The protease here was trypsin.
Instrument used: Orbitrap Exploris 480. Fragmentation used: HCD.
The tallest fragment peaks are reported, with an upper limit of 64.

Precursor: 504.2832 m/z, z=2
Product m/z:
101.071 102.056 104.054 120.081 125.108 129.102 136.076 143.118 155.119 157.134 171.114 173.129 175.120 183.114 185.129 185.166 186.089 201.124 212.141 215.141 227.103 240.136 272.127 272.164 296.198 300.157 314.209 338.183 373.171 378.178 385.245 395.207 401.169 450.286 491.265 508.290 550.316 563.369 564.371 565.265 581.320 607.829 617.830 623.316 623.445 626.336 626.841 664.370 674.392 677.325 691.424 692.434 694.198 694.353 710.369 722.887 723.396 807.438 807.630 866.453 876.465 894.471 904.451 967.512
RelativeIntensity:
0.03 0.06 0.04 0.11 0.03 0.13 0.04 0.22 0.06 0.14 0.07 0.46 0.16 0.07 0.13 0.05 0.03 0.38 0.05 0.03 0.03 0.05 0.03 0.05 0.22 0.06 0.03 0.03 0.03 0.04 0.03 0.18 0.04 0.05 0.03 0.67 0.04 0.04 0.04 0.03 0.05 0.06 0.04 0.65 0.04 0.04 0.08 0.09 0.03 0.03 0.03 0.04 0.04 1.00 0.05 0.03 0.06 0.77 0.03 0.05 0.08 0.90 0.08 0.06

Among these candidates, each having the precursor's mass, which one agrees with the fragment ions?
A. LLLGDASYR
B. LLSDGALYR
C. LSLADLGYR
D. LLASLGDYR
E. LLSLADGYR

C - LSLADLGYR. How many b and y ions match? 3 for A, 5 for B, 11 for C, 5 for D and 6 for E.

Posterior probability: 0.99
Identified fragments: 694.353 (y6+); 894.471 (y8+); 807.438 (y7+); 508.290 (y4+); 623.316 (y5+); 173.129 (a2+); 201.124 (b2+); 296.198 (b3-H2O+); 143.118 (internal-LG-CO); 395.207 (y3+); 175.120 (y1+); 157.134 (internal-LA-CO); 185.129 (internal-LA); 876.465 (y8-H2O+); 171.114 (internal-LG); 183.114 (b2-H2O+); 300.157 (internal-LAD); 136.076 (immonium Y); 378.178 (y3-NH3+); 314.209 (b3+); 491.265 (y4-NH3+); 338.183 (y2+); 385.245 (b4+); 677.325 (y6-NH3+)